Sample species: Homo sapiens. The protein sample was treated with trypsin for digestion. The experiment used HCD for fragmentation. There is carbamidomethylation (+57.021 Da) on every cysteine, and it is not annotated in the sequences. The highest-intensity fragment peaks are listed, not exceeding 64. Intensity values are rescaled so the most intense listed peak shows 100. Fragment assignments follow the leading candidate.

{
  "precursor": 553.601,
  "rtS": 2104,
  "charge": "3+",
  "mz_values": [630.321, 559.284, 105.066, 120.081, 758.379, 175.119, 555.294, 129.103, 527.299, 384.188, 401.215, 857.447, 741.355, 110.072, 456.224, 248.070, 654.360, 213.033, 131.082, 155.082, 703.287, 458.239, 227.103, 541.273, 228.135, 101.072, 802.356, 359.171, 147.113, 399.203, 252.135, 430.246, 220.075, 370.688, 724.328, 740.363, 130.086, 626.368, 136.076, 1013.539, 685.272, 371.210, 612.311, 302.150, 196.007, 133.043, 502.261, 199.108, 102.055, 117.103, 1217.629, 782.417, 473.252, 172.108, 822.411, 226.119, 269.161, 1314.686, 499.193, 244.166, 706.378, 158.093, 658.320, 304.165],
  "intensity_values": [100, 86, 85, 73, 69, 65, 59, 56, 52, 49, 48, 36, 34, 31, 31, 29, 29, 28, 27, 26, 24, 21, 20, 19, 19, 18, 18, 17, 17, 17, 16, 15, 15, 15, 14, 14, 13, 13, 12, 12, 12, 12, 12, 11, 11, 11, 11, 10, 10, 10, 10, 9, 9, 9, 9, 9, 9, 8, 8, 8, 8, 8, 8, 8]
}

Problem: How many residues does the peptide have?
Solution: 16 residues in total.

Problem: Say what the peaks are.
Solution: 175.119: y1, 304.165: y2, 401.215: y3, 502.261: y4, 559.284: y5, 630.321: y6, 758.379: y7, 857.447: y8, 1013.539: y10, 1217.629: y12, 1314.686: y13, 248.070: b2, 499.193: b5, 703.287: b7, 802.356: b8, 158.093: y1-NH3, 384.188: y3-NH3, 541.273: y5-H2O, 612.311: y6-H2O, 740.363: y7-H2O, 741.355: y7-NH3, 370.688: y7-H2O²⁺, 685.272: b7-H2O, 220.075: a2, 155.082: internal-PG, 199.108: internal-TP, 227.103: internal-PE, 228.135: internal-VQ, 252.135: internal-PPG, 302.150: internal-PGF, 359.171: internal-PGFG, 399.203: internal-PPGF, 456.224: internal-PPGFG, 458.239: internal-PGFGV, 555.294: internal-PPGFGV, 101.072: immonium Q, 102.055: immonium E, 120.081: immonium F, 133.043: immonium C(cam)

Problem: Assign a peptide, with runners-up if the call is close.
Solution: SCPPGFGVVQAGTPER
Probability correct: 99%

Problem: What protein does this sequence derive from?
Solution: Tumor necrosis factor receptor superfamily member 11B (TNFRSF11B, O00300), residues 123 to 138.

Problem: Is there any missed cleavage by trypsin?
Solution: No missed sites.